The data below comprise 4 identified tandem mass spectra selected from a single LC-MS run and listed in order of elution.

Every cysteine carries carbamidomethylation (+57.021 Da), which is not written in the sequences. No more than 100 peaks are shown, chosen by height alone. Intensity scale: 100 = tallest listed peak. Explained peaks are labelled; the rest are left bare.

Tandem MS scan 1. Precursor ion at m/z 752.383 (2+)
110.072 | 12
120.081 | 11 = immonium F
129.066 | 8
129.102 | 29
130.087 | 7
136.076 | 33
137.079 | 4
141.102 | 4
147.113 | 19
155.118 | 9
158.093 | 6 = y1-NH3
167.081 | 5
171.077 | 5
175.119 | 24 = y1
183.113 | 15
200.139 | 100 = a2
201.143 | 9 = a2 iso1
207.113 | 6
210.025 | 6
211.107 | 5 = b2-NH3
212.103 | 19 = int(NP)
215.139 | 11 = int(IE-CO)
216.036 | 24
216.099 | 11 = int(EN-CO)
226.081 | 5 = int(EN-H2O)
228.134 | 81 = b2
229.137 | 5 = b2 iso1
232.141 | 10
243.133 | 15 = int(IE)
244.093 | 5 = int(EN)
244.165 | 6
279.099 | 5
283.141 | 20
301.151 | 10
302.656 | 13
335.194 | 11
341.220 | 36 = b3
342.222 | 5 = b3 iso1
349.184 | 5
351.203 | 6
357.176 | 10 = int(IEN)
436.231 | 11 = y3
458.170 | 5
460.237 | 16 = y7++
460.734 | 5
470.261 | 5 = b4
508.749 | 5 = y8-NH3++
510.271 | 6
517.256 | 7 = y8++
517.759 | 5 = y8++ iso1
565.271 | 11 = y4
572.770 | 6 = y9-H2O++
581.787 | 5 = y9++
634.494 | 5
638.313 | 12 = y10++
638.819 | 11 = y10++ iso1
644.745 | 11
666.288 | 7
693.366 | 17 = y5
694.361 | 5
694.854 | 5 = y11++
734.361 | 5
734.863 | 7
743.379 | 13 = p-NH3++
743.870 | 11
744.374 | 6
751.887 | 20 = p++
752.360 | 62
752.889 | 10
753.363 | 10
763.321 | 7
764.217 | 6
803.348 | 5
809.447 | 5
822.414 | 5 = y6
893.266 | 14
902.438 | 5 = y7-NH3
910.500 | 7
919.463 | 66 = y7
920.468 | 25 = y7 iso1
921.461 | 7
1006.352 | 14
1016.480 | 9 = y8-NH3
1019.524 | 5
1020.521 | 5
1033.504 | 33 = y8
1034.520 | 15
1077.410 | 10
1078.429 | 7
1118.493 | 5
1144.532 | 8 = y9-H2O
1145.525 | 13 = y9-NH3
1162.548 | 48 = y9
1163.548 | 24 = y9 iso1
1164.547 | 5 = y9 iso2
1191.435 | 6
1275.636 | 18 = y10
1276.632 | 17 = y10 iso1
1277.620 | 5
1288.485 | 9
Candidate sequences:
  NLIENPEKENFR isolated at M+1	near certain
Organism: Echinococcus multilocularis; Order not shown by the fragments: N10-F11

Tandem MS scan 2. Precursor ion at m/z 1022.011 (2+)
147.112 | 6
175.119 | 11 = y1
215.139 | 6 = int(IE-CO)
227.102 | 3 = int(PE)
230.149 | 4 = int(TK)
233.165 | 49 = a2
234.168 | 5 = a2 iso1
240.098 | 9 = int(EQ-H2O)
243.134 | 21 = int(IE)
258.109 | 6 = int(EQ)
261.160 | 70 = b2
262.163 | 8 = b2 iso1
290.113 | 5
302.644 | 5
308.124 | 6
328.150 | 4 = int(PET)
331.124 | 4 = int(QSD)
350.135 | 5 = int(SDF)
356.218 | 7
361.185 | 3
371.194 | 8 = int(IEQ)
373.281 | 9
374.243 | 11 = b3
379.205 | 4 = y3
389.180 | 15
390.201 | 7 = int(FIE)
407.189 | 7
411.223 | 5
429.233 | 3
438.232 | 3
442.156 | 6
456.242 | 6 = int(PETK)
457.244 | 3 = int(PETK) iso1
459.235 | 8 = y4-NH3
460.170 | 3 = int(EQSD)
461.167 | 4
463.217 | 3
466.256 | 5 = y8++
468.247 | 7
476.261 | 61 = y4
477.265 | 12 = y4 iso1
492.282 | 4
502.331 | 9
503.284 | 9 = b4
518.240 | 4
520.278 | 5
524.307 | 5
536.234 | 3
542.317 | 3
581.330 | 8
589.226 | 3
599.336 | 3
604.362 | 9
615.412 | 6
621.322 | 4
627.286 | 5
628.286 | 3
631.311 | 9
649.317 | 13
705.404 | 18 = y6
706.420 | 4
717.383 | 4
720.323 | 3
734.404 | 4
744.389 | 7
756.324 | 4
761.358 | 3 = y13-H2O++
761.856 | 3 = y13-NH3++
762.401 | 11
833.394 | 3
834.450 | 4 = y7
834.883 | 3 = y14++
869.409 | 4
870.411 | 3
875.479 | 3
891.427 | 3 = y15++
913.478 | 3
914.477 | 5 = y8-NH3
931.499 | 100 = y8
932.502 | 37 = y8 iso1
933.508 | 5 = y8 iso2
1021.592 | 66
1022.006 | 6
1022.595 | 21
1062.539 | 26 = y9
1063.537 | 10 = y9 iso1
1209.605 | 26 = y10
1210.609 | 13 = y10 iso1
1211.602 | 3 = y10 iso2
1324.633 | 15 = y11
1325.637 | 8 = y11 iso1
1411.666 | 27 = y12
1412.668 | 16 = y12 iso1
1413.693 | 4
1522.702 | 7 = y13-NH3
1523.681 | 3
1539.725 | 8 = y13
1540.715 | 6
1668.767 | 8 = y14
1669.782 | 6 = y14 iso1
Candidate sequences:
  LFIEQSDFMPETKPGFR isolated at M+1	near certain
Organism: Echinococcus multilocularis; Order not shown by the fragments: L1-F2, T12-K13, G15-F16

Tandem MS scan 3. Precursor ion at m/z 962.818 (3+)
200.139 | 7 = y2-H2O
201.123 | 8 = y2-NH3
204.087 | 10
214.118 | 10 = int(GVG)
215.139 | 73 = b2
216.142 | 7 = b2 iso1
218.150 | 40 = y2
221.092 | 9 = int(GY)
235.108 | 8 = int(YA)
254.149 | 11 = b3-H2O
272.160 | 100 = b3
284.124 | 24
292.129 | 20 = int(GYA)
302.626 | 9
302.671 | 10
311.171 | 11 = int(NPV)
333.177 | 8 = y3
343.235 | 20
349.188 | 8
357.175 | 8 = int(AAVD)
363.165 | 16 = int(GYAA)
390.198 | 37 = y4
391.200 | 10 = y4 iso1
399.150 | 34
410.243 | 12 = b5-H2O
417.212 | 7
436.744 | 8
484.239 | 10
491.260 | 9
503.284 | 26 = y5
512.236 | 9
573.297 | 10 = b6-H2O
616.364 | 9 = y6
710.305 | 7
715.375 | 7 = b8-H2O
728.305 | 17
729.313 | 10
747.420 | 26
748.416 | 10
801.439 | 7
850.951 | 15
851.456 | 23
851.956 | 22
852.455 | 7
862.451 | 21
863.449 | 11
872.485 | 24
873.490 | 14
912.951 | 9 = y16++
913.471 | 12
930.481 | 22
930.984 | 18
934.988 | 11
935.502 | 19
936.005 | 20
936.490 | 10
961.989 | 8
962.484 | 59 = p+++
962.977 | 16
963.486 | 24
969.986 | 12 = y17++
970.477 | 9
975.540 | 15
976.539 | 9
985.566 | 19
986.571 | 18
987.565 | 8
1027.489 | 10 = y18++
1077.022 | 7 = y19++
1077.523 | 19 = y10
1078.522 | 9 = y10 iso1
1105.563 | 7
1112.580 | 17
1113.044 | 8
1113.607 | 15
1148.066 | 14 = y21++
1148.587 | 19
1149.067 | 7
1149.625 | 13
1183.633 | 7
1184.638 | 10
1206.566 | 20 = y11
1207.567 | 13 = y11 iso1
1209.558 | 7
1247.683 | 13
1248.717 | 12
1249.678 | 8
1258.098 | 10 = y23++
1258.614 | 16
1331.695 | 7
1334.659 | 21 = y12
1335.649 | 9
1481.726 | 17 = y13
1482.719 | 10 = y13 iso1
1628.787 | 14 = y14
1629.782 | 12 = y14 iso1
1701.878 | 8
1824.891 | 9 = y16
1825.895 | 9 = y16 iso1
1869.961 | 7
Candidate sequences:
  TLGVGYAAVDNPVFFKENTDMLLGDAK isolated at M+1	near certain
Organism: Echinococcus multilocularis; Order not shown by the fragments: T1-L2, G5-Y6, P12-V13, N18-M21, A26-K27

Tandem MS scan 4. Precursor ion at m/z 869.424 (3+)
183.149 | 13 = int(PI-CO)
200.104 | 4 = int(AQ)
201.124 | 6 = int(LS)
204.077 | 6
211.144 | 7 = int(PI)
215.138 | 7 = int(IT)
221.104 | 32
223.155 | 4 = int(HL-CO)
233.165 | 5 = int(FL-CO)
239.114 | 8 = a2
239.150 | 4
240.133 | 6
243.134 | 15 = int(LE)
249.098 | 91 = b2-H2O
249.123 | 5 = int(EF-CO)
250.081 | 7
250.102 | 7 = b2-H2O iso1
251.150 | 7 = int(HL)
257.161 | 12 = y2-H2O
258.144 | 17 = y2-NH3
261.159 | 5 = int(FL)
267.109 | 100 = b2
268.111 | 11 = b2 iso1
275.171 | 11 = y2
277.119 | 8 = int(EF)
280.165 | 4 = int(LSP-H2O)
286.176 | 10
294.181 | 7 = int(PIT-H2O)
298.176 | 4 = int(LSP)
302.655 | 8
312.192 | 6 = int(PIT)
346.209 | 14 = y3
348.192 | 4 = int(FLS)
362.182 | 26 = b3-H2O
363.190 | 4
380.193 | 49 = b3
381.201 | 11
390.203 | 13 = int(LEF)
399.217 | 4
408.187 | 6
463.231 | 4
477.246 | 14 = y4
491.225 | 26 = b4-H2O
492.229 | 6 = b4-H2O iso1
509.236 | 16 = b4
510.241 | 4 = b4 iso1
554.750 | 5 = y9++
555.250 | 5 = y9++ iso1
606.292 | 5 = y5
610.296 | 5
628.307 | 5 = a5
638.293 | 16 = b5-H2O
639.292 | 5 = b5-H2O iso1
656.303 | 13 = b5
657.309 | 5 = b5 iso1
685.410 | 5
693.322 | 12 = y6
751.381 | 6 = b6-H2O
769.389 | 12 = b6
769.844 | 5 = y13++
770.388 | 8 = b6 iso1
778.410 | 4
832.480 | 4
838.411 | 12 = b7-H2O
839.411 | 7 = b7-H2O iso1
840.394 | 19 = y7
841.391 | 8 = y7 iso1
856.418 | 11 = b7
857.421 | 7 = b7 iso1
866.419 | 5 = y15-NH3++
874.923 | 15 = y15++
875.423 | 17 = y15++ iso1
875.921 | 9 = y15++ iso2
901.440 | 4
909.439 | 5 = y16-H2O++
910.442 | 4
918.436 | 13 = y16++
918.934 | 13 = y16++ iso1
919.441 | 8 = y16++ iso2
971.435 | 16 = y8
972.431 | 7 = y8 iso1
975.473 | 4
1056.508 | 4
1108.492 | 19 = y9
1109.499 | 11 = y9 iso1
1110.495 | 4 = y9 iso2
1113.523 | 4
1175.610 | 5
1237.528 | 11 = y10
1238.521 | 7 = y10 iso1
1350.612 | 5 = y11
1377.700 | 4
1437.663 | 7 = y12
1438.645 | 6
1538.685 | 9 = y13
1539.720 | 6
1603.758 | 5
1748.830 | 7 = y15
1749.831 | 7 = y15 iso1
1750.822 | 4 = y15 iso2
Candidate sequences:
  EHLEFLSPITSLEHMFSEMAQK isolated at M+2	near certain
Organism: Echinococcus multilocularis; Order not shown by the fragments: E1-H2, P8-I9, Q21-K22

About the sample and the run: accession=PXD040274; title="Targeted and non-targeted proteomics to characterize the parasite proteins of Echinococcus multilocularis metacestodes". Origin (species): Echinococcus multilocularis. Sample details: material: metacestode vesicle tissue; method: nanoLC C18, Q Exactive, data-dependent label-free. The protease used was trypsin. MS2 fragmentation method: HCD.